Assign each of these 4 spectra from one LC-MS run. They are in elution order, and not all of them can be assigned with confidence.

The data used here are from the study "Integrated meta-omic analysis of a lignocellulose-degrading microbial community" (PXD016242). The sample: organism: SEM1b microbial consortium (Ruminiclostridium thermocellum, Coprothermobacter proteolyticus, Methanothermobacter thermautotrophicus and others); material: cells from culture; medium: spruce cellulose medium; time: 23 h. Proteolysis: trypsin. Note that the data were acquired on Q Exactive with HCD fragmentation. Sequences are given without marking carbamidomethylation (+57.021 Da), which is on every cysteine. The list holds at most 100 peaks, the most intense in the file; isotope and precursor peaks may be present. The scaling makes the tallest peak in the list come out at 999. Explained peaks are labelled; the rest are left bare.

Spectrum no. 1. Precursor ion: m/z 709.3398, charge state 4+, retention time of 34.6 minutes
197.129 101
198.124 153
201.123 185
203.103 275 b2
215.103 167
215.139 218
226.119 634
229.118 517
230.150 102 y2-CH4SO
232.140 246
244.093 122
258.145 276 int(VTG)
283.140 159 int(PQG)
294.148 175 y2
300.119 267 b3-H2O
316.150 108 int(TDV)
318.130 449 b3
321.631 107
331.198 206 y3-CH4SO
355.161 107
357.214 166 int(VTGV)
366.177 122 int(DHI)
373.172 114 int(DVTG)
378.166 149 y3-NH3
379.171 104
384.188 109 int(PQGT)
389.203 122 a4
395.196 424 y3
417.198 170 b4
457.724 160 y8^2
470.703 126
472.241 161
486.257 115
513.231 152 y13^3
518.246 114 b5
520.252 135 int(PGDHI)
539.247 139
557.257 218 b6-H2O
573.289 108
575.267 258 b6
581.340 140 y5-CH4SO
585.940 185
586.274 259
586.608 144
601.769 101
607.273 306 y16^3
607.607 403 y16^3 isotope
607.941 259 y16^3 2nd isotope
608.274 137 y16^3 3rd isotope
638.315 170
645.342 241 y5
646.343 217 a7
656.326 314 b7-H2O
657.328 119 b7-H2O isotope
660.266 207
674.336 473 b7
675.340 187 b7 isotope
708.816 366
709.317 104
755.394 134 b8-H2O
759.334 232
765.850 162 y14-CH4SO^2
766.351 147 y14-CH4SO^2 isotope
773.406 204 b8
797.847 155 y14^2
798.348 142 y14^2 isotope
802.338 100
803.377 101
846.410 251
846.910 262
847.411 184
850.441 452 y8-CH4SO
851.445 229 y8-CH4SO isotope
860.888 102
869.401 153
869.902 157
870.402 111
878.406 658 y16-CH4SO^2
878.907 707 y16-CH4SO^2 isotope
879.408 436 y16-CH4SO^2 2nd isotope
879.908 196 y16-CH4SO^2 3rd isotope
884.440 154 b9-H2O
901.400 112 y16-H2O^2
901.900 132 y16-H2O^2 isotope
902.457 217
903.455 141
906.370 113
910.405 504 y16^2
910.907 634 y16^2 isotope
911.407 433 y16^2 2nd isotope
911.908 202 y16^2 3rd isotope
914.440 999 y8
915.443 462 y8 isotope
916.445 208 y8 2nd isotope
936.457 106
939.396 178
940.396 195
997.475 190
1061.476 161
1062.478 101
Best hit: TTDVTGVVELPQGTEMVM(diox)PGDHITM(ox)K
Estimated confidence: moderate, 65%
Competing matches: TTDVTGVVELPQGTEM(diox)VMPGDHITM(ox)K, very low, 25%
Too few site-determining ions to place the modification firmly.

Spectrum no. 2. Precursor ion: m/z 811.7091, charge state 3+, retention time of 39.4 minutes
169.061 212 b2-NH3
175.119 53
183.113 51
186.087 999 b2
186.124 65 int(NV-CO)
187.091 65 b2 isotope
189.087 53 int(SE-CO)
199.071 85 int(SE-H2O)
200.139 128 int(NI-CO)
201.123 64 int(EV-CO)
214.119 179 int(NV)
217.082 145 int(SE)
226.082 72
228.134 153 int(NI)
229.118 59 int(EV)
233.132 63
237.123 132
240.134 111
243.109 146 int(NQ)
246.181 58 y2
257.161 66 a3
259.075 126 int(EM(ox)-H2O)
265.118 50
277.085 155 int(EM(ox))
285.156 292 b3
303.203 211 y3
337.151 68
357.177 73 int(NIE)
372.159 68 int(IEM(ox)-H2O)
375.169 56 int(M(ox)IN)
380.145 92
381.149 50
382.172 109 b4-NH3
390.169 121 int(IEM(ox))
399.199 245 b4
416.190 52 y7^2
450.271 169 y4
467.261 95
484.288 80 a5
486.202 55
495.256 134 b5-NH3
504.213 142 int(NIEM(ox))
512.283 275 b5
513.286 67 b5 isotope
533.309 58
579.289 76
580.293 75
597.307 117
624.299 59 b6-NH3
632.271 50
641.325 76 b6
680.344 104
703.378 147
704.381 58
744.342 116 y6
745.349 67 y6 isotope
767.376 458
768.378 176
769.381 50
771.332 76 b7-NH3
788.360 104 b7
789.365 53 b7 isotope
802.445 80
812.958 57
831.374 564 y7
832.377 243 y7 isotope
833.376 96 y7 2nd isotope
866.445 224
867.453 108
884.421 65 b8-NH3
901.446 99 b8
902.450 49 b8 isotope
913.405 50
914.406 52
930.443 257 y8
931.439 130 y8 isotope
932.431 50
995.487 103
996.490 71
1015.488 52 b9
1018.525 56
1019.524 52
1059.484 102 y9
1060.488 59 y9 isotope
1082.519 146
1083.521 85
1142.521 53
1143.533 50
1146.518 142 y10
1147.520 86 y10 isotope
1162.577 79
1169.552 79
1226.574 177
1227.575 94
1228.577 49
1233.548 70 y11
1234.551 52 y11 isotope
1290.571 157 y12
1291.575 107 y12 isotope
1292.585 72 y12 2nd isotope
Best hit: ANVNIEM(ox)INQGSSEVSM(diox)MFGVK
Estimated confidence: low, 60%
Competing matches: ANVNIEM(ox)INQGSSEVSMM(diox)FGVK, very low, 30%
Too few site-determining ions to place the modification firmly.

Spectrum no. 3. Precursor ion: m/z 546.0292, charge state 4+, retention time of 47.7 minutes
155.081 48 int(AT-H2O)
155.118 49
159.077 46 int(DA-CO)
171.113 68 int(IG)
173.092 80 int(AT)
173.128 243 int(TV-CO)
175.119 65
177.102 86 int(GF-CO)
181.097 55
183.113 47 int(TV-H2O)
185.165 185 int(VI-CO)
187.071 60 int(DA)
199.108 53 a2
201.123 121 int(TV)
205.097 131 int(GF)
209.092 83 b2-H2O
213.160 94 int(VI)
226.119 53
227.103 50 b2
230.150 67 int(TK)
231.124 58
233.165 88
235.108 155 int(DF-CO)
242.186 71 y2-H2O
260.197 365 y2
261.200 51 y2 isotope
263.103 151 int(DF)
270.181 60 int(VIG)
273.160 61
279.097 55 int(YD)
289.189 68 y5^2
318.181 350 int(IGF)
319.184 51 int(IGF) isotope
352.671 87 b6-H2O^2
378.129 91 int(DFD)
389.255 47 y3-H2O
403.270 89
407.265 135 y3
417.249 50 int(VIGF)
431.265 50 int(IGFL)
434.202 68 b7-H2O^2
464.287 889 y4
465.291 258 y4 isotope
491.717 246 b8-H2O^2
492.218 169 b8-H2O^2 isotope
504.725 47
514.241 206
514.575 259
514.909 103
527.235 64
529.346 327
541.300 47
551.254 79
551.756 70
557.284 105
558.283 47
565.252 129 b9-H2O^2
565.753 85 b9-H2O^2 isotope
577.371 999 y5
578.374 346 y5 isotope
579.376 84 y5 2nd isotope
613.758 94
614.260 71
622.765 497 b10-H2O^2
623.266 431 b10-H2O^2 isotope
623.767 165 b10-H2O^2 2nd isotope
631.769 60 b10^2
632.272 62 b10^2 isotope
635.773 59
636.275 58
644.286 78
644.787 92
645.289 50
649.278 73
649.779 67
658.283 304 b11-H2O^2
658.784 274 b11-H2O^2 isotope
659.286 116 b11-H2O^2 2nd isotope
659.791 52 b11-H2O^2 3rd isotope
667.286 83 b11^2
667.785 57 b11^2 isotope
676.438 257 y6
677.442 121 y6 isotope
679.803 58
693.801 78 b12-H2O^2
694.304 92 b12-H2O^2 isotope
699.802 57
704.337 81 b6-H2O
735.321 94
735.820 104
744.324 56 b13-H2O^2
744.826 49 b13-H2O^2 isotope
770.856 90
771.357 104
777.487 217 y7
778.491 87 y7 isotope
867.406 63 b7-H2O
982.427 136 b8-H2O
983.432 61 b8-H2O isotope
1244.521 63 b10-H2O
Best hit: EPTKHQ(deam)YDFDAATVIGFLK
Estimated confidence: high, 95%
Share of listed intensity explained: 77%

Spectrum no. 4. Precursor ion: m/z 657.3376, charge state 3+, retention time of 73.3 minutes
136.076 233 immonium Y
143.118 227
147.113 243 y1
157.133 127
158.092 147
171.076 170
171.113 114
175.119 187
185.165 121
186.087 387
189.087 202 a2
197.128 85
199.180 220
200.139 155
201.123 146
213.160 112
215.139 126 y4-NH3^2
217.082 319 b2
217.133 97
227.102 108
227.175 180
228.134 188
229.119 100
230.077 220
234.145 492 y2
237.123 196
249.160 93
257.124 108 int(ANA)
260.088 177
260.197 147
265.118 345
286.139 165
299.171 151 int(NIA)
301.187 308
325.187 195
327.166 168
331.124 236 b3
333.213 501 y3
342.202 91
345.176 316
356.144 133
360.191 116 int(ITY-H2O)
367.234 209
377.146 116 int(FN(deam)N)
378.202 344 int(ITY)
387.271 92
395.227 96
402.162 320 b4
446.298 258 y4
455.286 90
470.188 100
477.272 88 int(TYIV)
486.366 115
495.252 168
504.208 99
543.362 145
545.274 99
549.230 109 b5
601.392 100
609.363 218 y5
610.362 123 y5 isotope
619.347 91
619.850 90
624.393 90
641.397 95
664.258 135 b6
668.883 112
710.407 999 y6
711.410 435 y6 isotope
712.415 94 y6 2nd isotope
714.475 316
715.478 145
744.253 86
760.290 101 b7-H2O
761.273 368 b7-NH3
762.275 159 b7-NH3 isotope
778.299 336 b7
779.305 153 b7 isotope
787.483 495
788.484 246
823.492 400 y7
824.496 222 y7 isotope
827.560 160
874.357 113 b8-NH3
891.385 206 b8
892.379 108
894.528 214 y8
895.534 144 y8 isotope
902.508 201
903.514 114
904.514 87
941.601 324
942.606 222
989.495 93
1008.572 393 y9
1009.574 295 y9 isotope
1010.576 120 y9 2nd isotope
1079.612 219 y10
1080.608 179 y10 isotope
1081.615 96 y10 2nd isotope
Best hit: TDNAFN(deam)NIANAITYIVSK
Estimated confidence: high, 90%
Competing matches: TDNAFNN(deam)IANAITYIVSK, very low, 5%
Too few site-determining ions to place the modification firmly.
Share of listed intensity explained: 50%